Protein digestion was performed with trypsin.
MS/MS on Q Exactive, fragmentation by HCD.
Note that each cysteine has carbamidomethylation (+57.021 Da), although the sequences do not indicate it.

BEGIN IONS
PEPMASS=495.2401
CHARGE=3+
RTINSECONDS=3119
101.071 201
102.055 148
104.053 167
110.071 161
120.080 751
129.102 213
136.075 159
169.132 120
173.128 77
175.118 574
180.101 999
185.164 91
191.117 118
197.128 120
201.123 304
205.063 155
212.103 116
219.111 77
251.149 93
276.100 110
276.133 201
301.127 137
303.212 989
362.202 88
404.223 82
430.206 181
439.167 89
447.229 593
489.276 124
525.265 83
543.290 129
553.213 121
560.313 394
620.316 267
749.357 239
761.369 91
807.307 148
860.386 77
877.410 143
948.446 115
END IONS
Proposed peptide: LM(+15.99)GAFAQEMADKR
Assignment confidence: 0.99
Mods: oxidation on M2 | Molecular formula: C62H102N18O20S2 | Theoretical neutral mass: 1482.6959 Da | Error: +1.7 ppm | Cleavages seen: 7 of 12 | Residues whose order the peaks leave open: L1-F5, A10-D11
Explained peaks: 101.071: imm. Q, 102.055: imm. E, 104.053: imm. M, 120.080: imm. F, 175.118: y1, 191.117: internal-AF-CO, 197.128: b2-CH4SO, 205.063: internal-M(+15.99)G, 219.111: internal-AF, 276.100: internal-M(+15.99)GA, 276.133: internal-GAF, 303.212: y2, 430.206: y7-H2O++, 489.276: y4, 543.290: b6-CH4SO, 620.316: y5, 749.357: y6, 860.386: y7-NH3, 877.410: y7, 948.446: y8